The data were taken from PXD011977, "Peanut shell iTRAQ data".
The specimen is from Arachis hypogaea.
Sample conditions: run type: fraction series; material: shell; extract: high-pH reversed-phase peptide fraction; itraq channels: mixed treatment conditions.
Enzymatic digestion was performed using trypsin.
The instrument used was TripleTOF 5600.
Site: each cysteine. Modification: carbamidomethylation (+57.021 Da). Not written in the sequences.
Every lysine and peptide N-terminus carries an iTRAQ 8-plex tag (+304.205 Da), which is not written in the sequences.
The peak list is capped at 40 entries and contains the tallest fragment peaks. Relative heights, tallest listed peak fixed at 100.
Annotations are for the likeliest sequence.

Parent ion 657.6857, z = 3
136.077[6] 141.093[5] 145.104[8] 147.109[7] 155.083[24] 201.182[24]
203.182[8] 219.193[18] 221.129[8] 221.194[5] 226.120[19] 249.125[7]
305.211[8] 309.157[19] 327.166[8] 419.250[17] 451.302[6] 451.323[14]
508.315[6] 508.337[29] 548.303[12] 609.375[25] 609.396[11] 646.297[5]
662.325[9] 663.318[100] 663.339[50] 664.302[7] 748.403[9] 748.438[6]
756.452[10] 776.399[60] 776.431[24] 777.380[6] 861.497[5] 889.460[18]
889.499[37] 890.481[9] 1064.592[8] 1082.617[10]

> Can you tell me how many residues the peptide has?
13 residues.

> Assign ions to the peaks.
y1 (451.323), y2 (508.337), y3 (609.396), y4 (756.452), y8 (1082.617), b1 (419.250), b2 (548.303), b3 (663.318), b4 (776.399), b5 (889.499), y8-H2O (1064.592), b3-NH3 (646.297), a4 (748.403), a5 (861.497), internal PG (155.083), internal TF-CO (221.129), internal PGA (226.120), internal TF (249.125), internal PGAT (327.166), tag ion (305.211)

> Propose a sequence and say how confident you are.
{"NEDLIPGATFTGK": 0.99}

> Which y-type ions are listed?
y1, y2, y3, y4 and y8.

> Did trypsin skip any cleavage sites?
Count: 0.

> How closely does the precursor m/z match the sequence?
Against the calculated m/z of 657.7051, the error is -29.5 ppm.

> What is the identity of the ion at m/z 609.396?
m/z: 609.396 | Ion: y3 | Description: the last 3 residues (TGK), charge 1+